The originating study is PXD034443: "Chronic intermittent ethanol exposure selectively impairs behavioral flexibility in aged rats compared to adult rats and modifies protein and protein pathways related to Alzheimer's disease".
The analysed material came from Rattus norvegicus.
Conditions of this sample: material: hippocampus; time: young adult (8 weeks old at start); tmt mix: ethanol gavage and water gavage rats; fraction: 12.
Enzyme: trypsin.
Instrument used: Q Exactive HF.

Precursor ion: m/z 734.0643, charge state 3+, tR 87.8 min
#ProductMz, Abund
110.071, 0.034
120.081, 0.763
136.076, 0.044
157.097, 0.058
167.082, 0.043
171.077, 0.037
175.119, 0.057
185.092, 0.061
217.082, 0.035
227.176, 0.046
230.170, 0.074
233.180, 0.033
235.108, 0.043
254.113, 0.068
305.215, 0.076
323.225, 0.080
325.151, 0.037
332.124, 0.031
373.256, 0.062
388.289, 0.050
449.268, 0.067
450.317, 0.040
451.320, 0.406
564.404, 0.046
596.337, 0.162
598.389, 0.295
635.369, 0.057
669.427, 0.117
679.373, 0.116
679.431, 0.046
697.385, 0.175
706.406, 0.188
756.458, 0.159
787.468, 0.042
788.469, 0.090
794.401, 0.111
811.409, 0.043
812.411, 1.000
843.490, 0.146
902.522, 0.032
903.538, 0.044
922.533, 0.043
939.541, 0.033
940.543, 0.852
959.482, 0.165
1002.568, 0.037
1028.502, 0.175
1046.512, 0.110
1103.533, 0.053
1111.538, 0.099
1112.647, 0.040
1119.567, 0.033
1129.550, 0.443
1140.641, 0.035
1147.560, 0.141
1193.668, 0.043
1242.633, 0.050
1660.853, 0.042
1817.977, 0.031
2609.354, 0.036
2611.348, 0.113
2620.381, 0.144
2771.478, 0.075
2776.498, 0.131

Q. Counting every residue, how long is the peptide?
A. A total of 15 residues.

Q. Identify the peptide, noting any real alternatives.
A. (tmtpro)-GSFTDFSTIPSSAFK(tmtpro)
Match probability: 0.99

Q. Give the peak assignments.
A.
ion	m/z
b5	812.411
y6	940.543
imm(F)	120.081
b8-H2O	1129.550
y1	451.320
y2	598.389
b4	697.385
b7-H2O	1028.502
b6	959.482
b3	596.337
y4	756.458
y5	843.490
b8	1147.560
y3	669.427
b4-H2O	679.373
b5-H2O	794.401
b7	1046.512
intact tag	305.215
b2	449.268
internal PS	185.092
internal PS-CO	157.097
b9-H2O	1242.633
internal SF	235.108
internal PS-H2O	167.082
y6-H2O	922.533
internal TD	217.082
a8	1119.567

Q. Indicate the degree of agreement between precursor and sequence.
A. Using the theoretical m/z of 734.0642, one obtains an error of +0.1 ppm.

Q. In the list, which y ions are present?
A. y1, y2, y3, y4, y5 and y6.

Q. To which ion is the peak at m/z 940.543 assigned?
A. The peak at m/z 940.543 comes from y6, that is, the last 6 residues (PSSAFK), charge 1+.